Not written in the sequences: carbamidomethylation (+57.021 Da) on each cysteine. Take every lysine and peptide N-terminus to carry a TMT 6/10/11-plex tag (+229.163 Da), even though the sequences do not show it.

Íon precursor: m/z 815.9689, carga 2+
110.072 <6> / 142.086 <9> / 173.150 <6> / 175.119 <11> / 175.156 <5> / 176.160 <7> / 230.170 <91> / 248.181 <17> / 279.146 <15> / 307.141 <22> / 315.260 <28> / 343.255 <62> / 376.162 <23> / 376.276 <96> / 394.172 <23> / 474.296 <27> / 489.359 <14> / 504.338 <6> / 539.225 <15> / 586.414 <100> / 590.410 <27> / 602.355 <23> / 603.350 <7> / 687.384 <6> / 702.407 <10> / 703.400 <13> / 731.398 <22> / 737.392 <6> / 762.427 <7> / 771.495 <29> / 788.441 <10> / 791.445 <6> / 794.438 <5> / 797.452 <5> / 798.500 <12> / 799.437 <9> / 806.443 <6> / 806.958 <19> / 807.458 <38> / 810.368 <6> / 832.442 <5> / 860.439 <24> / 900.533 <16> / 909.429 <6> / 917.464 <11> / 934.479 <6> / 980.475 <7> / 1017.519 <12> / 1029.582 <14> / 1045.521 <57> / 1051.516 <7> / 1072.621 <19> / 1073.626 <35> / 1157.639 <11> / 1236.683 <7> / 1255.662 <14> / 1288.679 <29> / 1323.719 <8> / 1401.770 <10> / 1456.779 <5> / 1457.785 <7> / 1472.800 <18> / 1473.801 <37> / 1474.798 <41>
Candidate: IMQEEGQPLK
Confidence in the match: firm, 99%
Modified residues: only the fixed ones
Formula: C66[13C]8H125N15[15N]2O21S
Explained intensity: 59%
Cleavages seen: 9 of 9
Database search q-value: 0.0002
Protein's organism: Rattus norvegicus
Measured neutral mass: 1629.923 Da
Fragment assignments:
  586.414 y3
  376.276 y1
  230.170 tag ion
  343.255 b1
  1045.521 b7
  807.458 parent-NH3²⁺
  1288.679 y9
  771.495 y5
  315.260 a1
  474.296 b2
  860.439 b5
  602.355 b3
  731.398 b4
  806.958 parent-H2O²⁺
  900.533 y6
  1029.582 y7
  1255.662 b9
  489.359 y2
  703.400 a4
  1157.639 y8
  917.464 b6
  832.442 a5

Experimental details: In terms of species, the sample is from Rattus norvegicus. Conditions of this sample: material: adenohypophysis; multiplexed conditions: negative control and GnRH (gonadorelin) treated. Digestion protease: trypsin. Fragment spectra were generated by HCD and measured on Q Exactive HF.